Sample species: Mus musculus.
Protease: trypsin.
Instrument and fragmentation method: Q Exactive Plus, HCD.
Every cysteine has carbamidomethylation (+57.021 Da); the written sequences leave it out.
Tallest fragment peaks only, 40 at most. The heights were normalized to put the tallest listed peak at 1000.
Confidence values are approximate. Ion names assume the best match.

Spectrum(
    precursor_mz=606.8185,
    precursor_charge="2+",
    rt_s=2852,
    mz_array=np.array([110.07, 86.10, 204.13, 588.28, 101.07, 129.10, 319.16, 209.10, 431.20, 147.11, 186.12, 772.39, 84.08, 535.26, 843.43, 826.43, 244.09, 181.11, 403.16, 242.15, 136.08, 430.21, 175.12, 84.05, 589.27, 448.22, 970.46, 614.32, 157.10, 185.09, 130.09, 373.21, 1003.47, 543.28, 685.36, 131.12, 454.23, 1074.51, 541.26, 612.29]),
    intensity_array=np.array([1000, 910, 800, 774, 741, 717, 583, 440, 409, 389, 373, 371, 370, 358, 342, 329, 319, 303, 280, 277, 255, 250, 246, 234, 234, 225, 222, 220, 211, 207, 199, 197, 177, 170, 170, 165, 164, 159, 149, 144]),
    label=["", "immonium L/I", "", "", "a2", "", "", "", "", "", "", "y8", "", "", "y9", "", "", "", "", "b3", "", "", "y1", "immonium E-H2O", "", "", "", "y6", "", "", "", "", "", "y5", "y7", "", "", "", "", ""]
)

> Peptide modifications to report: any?
No modifications to list.

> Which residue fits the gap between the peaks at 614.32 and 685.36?
The spacing of 71.04 matches alanine (A), whose residue mass is 71.04.

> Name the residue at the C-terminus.
Arginine (R)

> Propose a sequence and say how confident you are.
1. AGLQASAAAPEAR | 0.99

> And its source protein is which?
AMP deaminase 2 (Ampd2, Q9DBT5), residues 20 to 32.

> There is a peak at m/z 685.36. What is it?
m/z: 685.36 | Ion: y7 | Description: the last 7 residues (AAAPEAR), charge 1+